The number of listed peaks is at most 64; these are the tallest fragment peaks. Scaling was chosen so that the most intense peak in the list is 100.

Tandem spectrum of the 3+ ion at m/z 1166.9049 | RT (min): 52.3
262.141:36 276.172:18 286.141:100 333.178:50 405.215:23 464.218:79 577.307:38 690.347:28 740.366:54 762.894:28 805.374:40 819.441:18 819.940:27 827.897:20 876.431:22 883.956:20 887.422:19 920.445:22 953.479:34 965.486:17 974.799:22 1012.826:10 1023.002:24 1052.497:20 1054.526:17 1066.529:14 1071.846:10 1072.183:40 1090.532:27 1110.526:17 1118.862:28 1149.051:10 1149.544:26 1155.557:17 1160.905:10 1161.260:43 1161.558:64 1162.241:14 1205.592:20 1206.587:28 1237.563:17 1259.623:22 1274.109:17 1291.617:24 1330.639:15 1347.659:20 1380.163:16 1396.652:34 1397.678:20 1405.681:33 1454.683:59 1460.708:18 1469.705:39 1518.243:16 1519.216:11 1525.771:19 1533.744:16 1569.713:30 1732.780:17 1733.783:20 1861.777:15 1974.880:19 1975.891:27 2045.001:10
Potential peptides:
1) GIDFKEDGNILGHKLEYN[+0.9840]YNSHNVYIMADK (confident, 99%)
Modifications: deamidation on N18; Chemical formula: C156H232N40O50S; Theoretical neutral mass: 3497.6562 Da; Error: +10.5 ppm; Matched intensity: 72%; Bonds covered: 23 of 29; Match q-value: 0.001; From protein: Green fluorescent protein (GFP, P42212); Residues: 127-156; Measured neutral mass: 3497.693 Da
Fragment annotation: y2 262.141; y3 333.178; y4 464.218; y5 577.307; y6 740.366; y8 953.479; y9 1090.532; y11 1291.617; y12 1454.683; y13 1569.713; y14 1732.780; y15 1861.777; y16 1974.880; y19^2+ 1149.051; y20^2+ 1205.592; y23^2+ 1347.659; y25^2+ 1469.705; y26^2+ 1533.744; y27^3+ 1071.846; b3 286.141; b6 690.347; b7 805.374; b12 1259.623; b14^2+ 762.894; b15^2+ 819.441; b16^2+ 883.956; b17^2+ 965.486; b18 2045.001; b18^2+ 1023.002; b20^2+ 1161.558; b23^2+ 1330.639; b24^2+ 1380.163; b26^2+ 1518.243; y24-NH3^2+ 1396.652; y25-H2O^2+ 1460.708; precursor-H2O^3+ 1160.905; internal FK 276.172; internal FKE 405.215; b15^2+ isotope 819.940; y19^2+ isotope 1149.544; y14 isotope 1733.783; y16 isotope 1975.891

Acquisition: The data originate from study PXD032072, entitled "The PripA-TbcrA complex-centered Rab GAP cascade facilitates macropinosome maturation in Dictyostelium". Sample: Dictyostelium discoideum. Enzymatic digestion was performed using trypsin. The instrument in this experiment was Q Exactive; ions were fragmented by HCD.